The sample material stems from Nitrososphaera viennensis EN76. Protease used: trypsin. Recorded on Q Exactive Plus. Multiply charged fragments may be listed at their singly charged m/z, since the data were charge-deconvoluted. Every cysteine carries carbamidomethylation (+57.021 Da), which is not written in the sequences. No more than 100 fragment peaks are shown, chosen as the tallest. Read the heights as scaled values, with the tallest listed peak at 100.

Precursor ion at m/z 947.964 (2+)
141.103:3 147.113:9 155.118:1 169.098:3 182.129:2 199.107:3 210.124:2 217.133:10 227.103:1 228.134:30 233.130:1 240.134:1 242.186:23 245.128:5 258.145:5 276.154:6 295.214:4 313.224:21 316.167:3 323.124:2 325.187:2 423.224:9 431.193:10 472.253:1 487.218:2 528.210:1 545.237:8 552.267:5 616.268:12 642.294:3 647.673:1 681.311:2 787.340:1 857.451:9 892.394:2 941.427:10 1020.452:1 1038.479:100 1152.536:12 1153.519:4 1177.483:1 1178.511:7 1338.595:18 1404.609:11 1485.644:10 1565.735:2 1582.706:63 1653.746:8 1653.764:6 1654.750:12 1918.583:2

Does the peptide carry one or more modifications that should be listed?
None.

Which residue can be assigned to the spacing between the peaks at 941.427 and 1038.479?
The interval measures 97.052 and matches proline (P), residue mass 97.053.

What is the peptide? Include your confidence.
IKAPFGENPPYEEFEK
Conf.: firm, 99%

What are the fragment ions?
141.103 = int(AP-CO) | 147.113 = y1 | 169.098 = int(AP) | 217.133 = int(PF-CO) | 242.186 = b2 | 245.128 = int(PF) | 258.145 = y2-H2O | 276.154 = y2 | 295.214 = b3-H2O | 313.224 = b3 | 316.167 = int(APF) | 423.224 = y3 | 431.193 = int(PFGE) | 487.218 = int(PPYE) | 545.237 = int(PFGEN) | 552.267 = y4 | 642.294 = int(PFGENP) | 681.311 = y5 | 857.451 = b8 | 941.427 = y7 | 1038.479 = y8 | 1338.595 = y11 | 1485.644 = y12 | 1582.706 = y13 | 1653.746 = y14 | 1654.750 = y14 isotope

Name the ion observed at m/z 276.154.
m/z 276.154 is y2: the last 2 residues (EK), charge 1+.

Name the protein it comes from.
Uncharacterized aminotransferase OR putativesoluble hydrogenase, small subunit (NVIE_011960, A0A060HFQ8), residues 105 to 120.

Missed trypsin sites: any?
1 found, after K2.

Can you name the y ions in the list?
y1, y2, y3, y4, y5, y7, y8, y11, y12, y13 and y14.